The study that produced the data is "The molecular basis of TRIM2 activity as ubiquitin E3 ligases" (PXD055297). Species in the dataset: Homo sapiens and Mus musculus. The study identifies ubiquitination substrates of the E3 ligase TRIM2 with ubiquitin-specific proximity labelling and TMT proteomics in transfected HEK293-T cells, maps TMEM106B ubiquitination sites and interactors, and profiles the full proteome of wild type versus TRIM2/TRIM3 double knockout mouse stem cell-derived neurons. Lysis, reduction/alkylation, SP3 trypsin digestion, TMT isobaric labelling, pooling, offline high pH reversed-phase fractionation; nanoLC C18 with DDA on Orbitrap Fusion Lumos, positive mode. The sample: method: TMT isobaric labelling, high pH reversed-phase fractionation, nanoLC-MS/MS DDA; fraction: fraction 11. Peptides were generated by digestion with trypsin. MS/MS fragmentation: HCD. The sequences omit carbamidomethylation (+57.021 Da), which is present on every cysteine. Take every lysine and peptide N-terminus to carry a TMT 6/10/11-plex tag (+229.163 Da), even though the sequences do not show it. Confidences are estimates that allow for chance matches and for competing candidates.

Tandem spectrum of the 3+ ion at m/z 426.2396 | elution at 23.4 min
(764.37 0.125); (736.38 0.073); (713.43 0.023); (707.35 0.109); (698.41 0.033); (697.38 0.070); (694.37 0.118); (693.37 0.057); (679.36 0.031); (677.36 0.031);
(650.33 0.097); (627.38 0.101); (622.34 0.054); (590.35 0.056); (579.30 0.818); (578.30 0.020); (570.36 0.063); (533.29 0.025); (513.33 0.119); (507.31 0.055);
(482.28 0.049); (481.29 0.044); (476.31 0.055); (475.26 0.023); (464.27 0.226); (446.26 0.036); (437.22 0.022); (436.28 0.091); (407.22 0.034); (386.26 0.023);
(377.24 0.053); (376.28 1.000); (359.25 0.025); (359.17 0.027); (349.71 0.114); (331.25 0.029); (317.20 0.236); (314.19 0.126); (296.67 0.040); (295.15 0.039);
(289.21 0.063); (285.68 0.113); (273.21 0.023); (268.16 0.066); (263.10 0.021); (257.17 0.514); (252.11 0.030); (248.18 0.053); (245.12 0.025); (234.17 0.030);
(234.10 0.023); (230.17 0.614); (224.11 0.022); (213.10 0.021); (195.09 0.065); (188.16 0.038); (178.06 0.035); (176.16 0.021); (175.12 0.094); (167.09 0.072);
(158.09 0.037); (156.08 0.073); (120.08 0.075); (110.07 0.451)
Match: SFN[+0.9840]AGGHK, probability 99%
Chemical formula: C51[13C]8H91N13[15N]2O16; Precursor mass error: -0.6 ppm; Intensity explained: 79%; Source protein: Non-selective voltage-gated ion channel VDAC2 (Vdac2, Q60930); Measured neutral mass: 1275.697 Da
Peak identities: 376.28: y1; 579.30: b3; 230.17: cleaved tag; 257.17: y2^2+; 110.07: immonium H; 317.20: b1; 464.27: b2; 314.19: y4^2+; 764.37: b6; 513.33: y2; 349.71: y5^2+; 285.68: y3^2+; 707.35: b5; 627.38: y4; 650.33: b4; 436.28: a2; 120.08: immonium F; 736.38: a6; 167.09: int. GH-CO; 195.09: int. GH; 570.36: y3; 289.21: a1; 622.34: a4; 446.26: b2-H2O; 407.22: y6^2+; 679.36: a5; 252.11: int. GGH; 359.25: y1-NH3; 263.10: int. FN[+0.9840]